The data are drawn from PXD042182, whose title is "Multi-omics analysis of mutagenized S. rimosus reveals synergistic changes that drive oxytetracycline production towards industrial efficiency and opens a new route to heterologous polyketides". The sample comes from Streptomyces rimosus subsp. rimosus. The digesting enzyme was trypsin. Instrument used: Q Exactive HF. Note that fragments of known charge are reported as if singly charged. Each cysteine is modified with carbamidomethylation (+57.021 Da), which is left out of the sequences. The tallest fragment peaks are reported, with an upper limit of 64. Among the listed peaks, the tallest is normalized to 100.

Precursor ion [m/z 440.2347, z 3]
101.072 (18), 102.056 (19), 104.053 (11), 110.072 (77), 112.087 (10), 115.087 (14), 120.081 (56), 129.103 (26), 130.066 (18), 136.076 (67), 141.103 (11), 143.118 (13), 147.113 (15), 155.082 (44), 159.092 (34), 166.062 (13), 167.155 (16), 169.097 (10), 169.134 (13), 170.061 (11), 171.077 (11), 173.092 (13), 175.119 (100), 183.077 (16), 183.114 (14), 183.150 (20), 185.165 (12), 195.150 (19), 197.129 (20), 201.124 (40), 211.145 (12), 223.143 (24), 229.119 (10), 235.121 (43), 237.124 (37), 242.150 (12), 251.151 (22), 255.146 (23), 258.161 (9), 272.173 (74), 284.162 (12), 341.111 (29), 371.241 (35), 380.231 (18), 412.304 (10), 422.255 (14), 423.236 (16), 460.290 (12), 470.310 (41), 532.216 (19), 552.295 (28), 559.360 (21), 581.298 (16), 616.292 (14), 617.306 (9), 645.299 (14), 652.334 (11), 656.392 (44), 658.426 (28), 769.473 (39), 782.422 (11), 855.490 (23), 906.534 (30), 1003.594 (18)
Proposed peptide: EADPHLWVVPR (confident, 99%)
Modified residues: none; Error: -0.5 ppm; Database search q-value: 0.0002; Species: Streptomyces rimosus; Observed mass: 1317.682 Da; Order taken from the database: E1-D3
Ions assigned: {"a1": 102.056, "imm. H": 110.072, "imm. R-17": 112.087, "imm. W": 159.092, "a2": 173.092, "y1": 175.119, "b2-18": 183.077, "y2-17": 255.146, "y2": 272.173, "y3": 371.241, "y4": 470.310, "b5-18": 532.216, "b6-18": 645.299, "y5": 656.392, "y6": 769.473, "y7": 906.534, "y8": 1003.594}